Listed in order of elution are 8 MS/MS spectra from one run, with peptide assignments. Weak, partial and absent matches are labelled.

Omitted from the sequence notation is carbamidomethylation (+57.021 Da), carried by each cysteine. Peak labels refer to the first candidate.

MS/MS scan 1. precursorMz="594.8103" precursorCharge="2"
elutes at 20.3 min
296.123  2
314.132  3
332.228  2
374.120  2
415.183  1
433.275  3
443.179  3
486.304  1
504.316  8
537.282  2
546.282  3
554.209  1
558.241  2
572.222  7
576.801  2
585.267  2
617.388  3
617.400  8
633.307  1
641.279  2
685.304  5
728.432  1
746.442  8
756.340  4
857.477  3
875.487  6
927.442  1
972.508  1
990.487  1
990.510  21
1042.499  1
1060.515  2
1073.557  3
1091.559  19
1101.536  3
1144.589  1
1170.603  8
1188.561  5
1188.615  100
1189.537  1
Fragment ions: 332.228 y3 +GKK, 433.275 y4 +T, 504.316 y5 +A, 617.400 y6 +I, 746.442 y7 +E, 875.487 y8 +E, 990.510 y9 +D, 1091.559 y10 +T, 546.282 y10(2+), 314.132 b3 +PTD, 443.179 b4 +E, 572.222 b5 +E, 685.304 b6 +I, 756.340 b7 +A, 1042.499 b10 +TGK, 486.304 y5-H2O, 728.432 y7-H2O, 857.477 y8-H2O, 972.508 y9-H2O, 1073.557 y10-H2O, 537.282 y10-H2O(2+), 296.123 b3-H2O, 554.209 b5-H2O, 415.183 a4, 1188.615 precursor, 374.120 int(DEE)
Proposed peptides:
1) PTDEEIATGKK [99%]

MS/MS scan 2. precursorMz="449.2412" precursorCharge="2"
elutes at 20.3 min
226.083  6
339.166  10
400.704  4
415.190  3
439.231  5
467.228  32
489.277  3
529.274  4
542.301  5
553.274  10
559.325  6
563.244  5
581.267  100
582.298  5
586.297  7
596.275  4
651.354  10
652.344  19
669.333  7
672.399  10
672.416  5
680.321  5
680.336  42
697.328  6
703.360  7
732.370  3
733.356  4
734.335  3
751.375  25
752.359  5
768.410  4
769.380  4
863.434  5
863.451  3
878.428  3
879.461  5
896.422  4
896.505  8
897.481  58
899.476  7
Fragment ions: 559.325 y5, 672.399 y6 +I, 226.083 b2 +QD[-18.0106], 339.166 b3 +I, 467.228 b4 +Q, 581.267 b5 +N, 680.336 b6 +V, 751.375 b7 +A, 542.301 y5-NH3, 733.356 b7-H2O, 734.335 b7-NH3, 439.231 a4, 553.274 a5, 652.344 a6, 897.481 precursor
Proposed peptides:
1) QD[-18.0106]IQNVAK [35%]

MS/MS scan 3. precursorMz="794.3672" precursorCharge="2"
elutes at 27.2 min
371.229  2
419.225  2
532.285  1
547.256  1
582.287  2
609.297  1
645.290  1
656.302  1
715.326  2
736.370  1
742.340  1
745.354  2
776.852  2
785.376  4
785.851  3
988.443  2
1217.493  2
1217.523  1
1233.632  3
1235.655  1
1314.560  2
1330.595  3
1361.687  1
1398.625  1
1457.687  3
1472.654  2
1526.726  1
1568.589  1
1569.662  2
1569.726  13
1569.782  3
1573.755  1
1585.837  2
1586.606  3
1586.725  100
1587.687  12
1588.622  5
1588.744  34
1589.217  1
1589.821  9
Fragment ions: 419.225 y4, 582.287 y5 +Y, 745.354 y6 +Y, 988.443 y8 +DQ, 1217.493 y10 +DN, 1330.595 y11 +I, 371.229 b3 +EKI, 715.326 b6 +DND, 785.851 precursor-NH3(2+)
Proposed peptides:
1) EKIDNDQYYGQSK [90%]

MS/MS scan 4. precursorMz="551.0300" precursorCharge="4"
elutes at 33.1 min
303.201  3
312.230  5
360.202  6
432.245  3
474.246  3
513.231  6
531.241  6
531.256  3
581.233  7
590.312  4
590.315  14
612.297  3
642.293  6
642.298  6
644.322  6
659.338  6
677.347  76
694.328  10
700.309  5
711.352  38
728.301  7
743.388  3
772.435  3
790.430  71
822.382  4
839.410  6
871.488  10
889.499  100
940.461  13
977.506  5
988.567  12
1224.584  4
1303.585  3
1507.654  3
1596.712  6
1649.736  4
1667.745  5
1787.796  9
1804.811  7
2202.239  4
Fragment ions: 360.202 y4, 474.246 y5 +N, 531.256 y6 +G, 711.352 y8 +PT[-18.0106], 839.410 y9 +Q, 940.461 y10 +T, 1224.584 y12 +FH, 1596.712 y16, 1667.745 y17 +A, 1804.811 y18 +H, 977.506 b10, 694.328 y8-NH3, 822.382 y9-NH3, 1507.654 y15-H2O, 1649.736 y17-H2O, 1787.796 y18-NH3
Proposed peptides:
1) GLIIHAAADDFHTQPT[-18.0106]GNAGGR [40%]

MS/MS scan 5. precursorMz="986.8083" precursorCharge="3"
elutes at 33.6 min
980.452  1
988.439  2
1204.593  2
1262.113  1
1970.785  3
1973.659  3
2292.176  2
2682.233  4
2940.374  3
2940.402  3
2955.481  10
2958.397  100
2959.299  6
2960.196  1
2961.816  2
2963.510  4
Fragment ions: 2292.176 y19, 2682.233 b22, 980.452 precursor-H2O(3+)
Proposed peptides:
1) YICDNQDTISSKLKECCDKPLLEK selected as M+1 [15%]
2) YICDN[+0.9840]QDTISSKLKECCDKPLLEK [10%]
3) YICDNQ[+0.9840]DTISSKLKECCDKPLLEK [10%]

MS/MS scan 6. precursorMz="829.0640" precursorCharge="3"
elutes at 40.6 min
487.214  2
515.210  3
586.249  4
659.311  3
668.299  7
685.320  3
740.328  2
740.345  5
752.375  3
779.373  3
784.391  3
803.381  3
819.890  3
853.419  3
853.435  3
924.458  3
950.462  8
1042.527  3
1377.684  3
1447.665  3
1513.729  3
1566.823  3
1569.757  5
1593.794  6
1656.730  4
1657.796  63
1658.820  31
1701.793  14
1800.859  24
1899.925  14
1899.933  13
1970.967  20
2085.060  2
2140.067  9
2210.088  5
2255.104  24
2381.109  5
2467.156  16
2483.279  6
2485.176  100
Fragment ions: 740.345 y7, 853.435 y8 +L, 924.458 y9 +A, 1513.729 y14, 1701.793 y16 +MG, 1800.859 y17 +V, 1899.925 y18 +V, 950.462 y18(2+), 1970.967 y19 +A, 1042.527 y20(2+) +L, 515.210 b5, 586.249 b6 +A, 685.320 b7 +V, 784.391 b8 +V, 487.214 a5, 2485.176 precursor
Proposed peptides:
1) NDN[+0.9840]GLAVVMGHEVSHALAGHGNER [80%]
2) N[+0.9840]DNGLAVVMGHEVSHALAGHGNER [5%]
The site of the modification is ambiguous.

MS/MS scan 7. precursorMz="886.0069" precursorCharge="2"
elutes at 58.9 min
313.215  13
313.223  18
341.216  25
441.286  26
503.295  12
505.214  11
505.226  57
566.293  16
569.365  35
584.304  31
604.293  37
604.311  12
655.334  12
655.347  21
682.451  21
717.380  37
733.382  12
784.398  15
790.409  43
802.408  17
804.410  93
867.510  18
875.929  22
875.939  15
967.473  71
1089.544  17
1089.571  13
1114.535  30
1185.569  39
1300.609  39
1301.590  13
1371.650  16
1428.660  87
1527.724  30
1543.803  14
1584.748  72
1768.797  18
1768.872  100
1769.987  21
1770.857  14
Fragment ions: 503.295 y4, 733.382 y6 +TE, 790.409 y7 +G, 1089.544 y10 +GQ[+0.9840]I, 569.365 b6, 682.451 b7 +L
Proposed peptides:
1) ILITGALGQ[+0.9840]IGTELTNR [75%]

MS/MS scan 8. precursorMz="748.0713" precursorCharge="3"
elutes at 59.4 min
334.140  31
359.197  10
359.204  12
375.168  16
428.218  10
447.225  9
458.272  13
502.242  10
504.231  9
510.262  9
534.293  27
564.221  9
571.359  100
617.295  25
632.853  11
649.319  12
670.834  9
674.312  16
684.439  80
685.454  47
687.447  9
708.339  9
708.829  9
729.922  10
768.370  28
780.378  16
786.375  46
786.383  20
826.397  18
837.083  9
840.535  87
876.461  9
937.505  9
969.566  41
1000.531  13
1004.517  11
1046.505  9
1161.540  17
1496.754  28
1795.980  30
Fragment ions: 359.204 y3 +PSR, 458.272 y4 +V, 571.359 y5 +I, 684.439 y6 +I, 840.535 y8 +GV, 969.566 y9 +Q[+0.9840], 1795.980 y17, 334.140 b3 +AFN[+0.9840], 447.225 b4 +L, 786.375 b8, 1046.505 b10 +PY, 768.370 b8-H2O, 375.168 int(PYN), 617.295 int(PYNLQ[+0.9840]), 674.312 int(PYNLQ[+0.9840]G)
Proposed peptides:
1) AFN[+0.9840]LPNGAPYNLQ[+0.9840]GVIIVPSR [90%]

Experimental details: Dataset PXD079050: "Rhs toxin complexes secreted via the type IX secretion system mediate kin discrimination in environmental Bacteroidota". The sample under study is from Chryseobacterium nematophagum. Conditions of this sample: material: culture supernatant (secreted proteins); time: overnight culture; extract: TCA precipitation. Proteins were subjected to digestion with trypsin. Instrument of acquisition: timsTOF HT.